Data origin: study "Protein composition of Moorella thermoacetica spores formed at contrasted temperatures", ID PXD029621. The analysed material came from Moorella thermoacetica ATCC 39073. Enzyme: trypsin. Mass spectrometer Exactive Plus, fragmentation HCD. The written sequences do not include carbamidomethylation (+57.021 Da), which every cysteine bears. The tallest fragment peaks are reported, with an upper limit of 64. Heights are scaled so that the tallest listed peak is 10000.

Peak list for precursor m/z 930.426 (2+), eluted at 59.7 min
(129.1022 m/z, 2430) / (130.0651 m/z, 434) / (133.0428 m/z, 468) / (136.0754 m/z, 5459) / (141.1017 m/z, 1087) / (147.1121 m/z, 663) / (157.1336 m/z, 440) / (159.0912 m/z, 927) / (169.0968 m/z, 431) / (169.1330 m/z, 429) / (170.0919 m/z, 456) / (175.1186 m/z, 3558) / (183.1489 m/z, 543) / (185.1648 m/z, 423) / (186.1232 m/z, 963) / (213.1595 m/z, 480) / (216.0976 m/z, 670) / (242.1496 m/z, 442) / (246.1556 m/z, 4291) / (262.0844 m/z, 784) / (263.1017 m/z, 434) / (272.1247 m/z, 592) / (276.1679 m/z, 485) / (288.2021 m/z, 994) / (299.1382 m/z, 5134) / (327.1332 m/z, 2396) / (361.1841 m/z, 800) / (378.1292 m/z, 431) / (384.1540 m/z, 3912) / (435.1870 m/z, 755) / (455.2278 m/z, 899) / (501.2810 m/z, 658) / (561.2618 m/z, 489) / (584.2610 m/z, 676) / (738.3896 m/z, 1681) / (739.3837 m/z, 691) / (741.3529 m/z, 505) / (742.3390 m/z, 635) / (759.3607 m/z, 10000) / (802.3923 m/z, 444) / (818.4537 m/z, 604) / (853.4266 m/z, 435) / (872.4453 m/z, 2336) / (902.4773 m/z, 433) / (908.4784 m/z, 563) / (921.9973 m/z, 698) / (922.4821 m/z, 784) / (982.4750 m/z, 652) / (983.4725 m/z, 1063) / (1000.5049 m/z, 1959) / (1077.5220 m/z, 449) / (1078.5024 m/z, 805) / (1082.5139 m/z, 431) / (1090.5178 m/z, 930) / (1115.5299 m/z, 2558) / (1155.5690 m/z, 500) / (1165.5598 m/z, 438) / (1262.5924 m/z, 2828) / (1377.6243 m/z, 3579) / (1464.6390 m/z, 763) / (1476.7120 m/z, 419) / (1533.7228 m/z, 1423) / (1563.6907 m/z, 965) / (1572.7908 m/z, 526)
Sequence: YYGVDFDQLPTAEDAR
Confidence in the match: confident
Also possible: nothing close
Modified residues: none
Elemental formula: C83H118N20O29
Matched intensity: 66%
Cleavages seen: 12 of 15
Organism: Moorella thermoacetica
Observed mass: 1858.837 Da
Order not shown by the fragments: P10-T11, A12-E13
Identified fragments:
(129.1022 m/z, 2430) [none] / (130.0651 m/z, 434) [none] / (133.0428 m/z, 468) [none] / (136.0754 m/z, 5459) [imm(Y)] / (141.1017 m/z, 1087) [none] / (147.1121 m/z, 663) [none] / (157.1336 m/z, 440) [none] / (159.0912 m/z, 927) [none] / (169.0968 m/z, 431) [none] / (169.1330 m/z, 429) [none] / (170.0919 m/z, 456) [none] / (175.1186 m/z, 3558) [y1] / (183.1489 m/z, 543) [none] / (185.1648 m/z, 423) [none] / (186.1232 m/z, 963) [none] / (213.1595 m/z, 480) [none] / (216.0976 m/z, 670) [none] / (242.1496 m/z, 442) [internal QL] / (246.1556 m/z, 4291) [y2] / (262.0844 m/z, 784) [none] / (263.1017 m/z, 434) [internal DF] / (272.1247 m/z, 592) [internal GVD] / (276.1679 m/z, 485) [none] / (288.2021 m/z, 994) [none] / (299.1382 m/z, 5134) [a2] / (327.1332 m/z, 2396) [b2] / (361.1841 m/z, 800) [y3] / (378.1292 m/z, 431) [internal DFD] / (384.1540 m/z, 3912) [b3] / (435.1870 m/z, 755) [internal YGVD] / (455.2278 m/z, 899) [none] / (501.2810 m/z, 658) [none] / (561.2618 m/z, 489) [y5] / (584.2610 m/z, 676) [none] / (738.3896 m/z, 1681) [none] / (739.3837 m/z, 691) [none] / (741.3529 m/z, 505) [y7-H2O] / (742.3390 m/z, 635) [y7-NH3] / (759.3607 m/z, 10000) [y7] / (802.3923 m/z, 444) [none] / (818.4537 m/z, 604) [none] / (853.4266 m/z, 435) [none] / (872.4453 m/z, 2336) [y8] / (902.4773 m/z, 433) [none] / (908.4784 m/z, 563) [none] / (921.9973 m/z, 698) [none] / (922.4821 m/z, 784) [none] / (982.4750 m/z, 652) [none] / (983.4725 m/z, 1063) [y9-NH3] / (1000.5049 m/z, 1959) [y9] / (1077.5220 m/z, 449) [none] / (1078.5024 m/z, 805) [none] / (1082.5139 m/z, 431) [none] / (1090.5178 m/z, 930) [none] / (1115.5299 m/z, 2558) [y10] / (1155.5690 m/z, 500) [none] / (1165.5598 m/z, 438) [none] / (1262.5924 m/z, 2828) [y11] / (1377.6243 m/z, 3579) [y12] / (1464.6390 m/z, 763) [none] / (1476.7120 m/z, 419) [none] / (1533.7228 m/z, 1423) [y14] / (1563.6907 m/z, 965) [none] / (1572.7908 m/z, 526) [none]